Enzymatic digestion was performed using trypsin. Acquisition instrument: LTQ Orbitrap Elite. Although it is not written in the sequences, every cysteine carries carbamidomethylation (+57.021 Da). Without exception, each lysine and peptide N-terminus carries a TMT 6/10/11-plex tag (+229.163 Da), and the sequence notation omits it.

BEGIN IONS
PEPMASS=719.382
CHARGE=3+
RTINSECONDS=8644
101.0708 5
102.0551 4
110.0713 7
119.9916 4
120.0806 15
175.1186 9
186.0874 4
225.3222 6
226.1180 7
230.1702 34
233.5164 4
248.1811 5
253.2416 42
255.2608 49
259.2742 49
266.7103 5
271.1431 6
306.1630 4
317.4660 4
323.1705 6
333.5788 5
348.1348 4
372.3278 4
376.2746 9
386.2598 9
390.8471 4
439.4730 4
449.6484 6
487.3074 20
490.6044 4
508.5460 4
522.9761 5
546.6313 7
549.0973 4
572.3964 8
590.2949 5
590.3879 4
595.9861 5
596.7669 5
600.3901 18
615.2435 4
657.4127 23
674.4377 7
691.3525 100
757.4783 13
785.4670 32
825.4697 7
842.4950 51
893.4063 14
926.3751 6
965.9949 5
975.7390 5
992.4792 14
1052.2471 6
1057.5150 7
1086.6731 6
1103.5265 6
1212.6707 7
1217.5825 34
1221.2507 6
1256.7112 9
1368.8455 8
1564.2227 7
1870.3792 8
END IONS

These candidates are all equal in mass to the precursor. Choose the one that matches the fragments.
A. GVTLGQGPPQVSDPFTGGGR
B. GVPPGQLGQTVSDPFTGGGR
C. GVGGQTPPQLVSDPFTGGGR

Pick A, GVTLGQGPPQVSDPFTGGGR.

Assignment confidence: 99%
Fragment ions: 691.3525 y7; 842.4950 b7; 1217.5825 y12; 230.1702 intact tag; 785.4670 b6; 657.4127 b5; 487.3074 b3; 600.3901 b4; 120.0806 immonium F; 992.4792 y10; 893.4063 y9; 757.4783 a6; 175.1186 y1; 386.2598 b2; 572.3964 a4; 226.1180 internal PQ; 825.4697 b7-NH3; 323.1705 internal PPQ; 101.0708 immonium Q; 186.0874 internal GQ